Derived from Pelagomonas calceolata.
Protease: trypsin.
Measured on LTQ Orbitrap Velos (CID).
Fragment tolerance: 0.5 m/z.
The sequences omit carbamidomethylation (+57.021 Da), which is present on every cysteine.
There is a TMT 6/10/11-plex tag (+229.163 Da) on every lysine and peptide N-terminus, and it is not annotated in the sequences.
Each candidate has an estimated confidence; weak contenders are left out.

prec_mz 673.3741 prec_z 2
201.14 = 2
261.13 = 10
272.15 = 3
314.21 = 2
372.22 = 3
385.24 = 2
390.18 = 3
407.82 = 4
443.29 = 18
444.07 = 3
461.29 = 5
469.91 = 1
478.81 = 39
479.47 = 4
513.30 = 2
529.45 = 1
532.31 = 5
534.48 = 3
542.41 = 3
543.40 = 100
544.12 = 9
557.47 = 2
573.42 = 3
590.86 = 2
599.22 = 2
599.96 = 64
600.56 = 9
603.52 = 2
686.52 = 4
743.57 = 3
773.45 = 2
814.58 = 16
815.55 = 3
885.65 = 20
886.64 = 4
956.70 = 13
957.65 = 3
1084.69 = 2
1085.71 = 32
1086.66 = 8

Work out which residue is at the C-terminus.
Glutamate, i.e. E.

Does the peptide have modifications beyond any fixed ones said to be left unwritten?
No modifications to list.

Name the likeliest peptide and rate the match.
* LTELGAAAELE (secure, 99%)

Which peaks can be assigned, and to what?
261.13: y2 | 390.18: y3 | 461.29: y4 | 532.31: y5 | 573.42: b3 | 686.52: b4 | 743.57: b5 | 814.58: b6 | 885.65: b7 | 956.70: b8 | 1085.71: b9 | 372.22: y3-H2O | 443.29: y4-H2O | 815.55: b6 M+1 | 886.64: b7 M+1 | 957.65: b8 M+1 | 1086.66: b9 M+1

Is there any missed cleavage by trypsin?
Count: 0.

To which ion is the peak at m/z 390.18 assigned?
The peak at m/z 390.18 belongs to y3, i.e. the last 3 residues (ELE), charge 1+.